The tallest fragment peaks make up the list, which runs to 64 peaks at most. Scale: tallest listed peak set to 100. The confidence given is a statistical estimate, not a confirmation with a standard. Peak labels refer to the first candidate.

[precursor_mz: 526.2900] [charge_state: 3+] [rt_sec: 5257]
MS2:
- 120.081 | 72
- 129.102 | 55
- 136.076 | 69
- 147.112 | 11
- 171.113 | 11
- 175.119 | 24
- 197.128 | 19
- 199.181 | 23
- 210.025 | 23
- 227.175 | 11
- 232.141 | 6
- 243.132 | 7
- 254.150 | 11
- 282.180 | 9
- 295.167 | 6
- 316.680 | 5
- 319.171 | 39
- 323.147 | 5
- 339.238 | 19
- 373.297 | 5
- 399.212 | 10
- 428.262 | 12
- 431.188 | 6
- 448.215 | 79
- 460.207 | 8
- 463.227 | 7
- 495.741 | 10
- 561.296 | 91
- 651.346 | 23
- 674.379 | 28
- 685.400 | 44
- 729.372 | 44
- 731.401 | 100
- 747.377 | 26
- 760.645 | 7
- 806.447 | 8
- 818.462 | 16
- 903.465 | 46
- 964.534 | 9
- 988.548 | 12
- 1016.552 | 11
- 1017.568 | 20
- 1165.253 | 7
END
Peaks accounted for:
175.119 → y1
232.141 → y2
319.171 → y3
448.215 → y4
561.296 → y5
674.379 → y6
731.401 → y7
747.377 → b7
903.465 → b9
1016.552 → b10
431.188 → y4-NH3
729.372 → b7-H2O
988.548 → a10
171.113 → internal GL
199.181 → internal LI-CO
227.175 → internal LI
243.132 → internal IE
120.081 → imm F
Leading candidate: AREFGVSVGLIESGR
ID confidence: fairly confident, 90%
Chemical formula: C68H113N21O22; Calculated mass: 1575.8369 Da; Mass error: +7.1 ppm; Share of listed intensity explained: 60%; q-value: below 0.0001; Observed mass: 1575.848 Da

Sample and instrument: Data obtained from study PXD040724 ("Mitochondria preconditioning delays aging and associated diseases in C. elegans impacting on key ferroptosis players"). In terms of species, the sample is from Caenorhabditis elegans. Sample conditions: material: whole worms; extract: tryptic digest of worm lysate. Cleaved with trypsin. Spectra from Q Exactive.